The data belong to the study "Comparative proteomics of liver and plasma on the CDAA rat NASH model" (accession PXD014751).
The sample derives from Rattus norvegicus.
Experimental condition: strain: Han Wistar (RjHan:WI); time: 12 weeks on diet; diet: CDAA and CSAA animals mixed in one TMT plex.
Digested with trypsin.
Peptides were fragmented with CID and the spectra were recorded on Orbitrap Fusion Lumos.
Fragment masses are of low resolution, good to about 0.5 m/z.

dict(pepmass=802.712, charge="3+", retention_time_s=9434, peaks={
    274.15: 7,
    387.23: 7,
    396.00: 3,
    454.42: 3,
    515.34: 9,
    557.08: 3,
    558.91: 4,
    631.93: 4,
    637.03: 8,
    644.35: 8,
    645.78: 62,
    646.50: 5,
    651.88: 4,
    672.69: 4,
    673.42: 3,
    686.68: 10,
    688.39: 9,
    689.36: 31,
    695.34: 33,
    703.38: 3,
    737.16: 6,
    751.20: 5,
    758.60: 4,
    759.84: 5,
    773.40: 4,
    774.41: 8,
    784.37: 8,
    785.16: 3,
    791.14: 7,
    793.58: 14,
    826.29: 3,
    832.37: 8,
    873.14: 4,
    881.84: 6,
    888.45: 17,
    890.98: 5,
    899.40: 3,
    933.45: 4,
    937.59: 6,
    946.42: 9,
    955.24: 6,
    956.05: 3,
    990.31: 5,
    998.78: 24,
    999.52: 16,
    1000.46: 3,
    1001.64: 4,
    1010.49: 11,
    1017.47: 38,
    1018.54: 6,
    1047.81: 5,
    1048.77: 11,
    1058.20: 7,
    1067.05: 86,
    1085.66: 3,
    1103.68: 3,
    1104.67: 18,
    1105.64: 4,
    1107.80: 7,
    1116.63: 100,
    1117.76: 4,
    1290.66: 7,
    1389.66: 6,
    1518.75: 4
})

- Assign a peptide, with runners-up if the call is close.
  #1 [TMT6plex]-TEQDETGNWVEDEEQIVR - secure, 99%

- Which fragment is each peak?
  274.15 y2; 387.23 y3; 515.34 y4; 558.91 y9^2; 637.03 b9-18^2; 644.35 y5; 645.78 b9^2; 651.88 y10^2; 695.34 b10^2; 703.38 b4; 759.84 b11^2; 773.40 y6; 832.37 b5; 881.84 b13^2; 888.45 y7; 933.45 b6; 946.42 b14^2; 990.31 b7; 999.52 y8-18; 1010.49 b15^2; 1017.47 y8; 1018.54 y8 isotope; 1067.05 b16^2; 1104.67 b8; 1105.64 b8 isotope; 1116.63 b17^2 or y9; 1290.66 b9; 1389.66 b10; 1518.75 b11

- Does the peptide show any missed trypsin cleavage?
  There are none.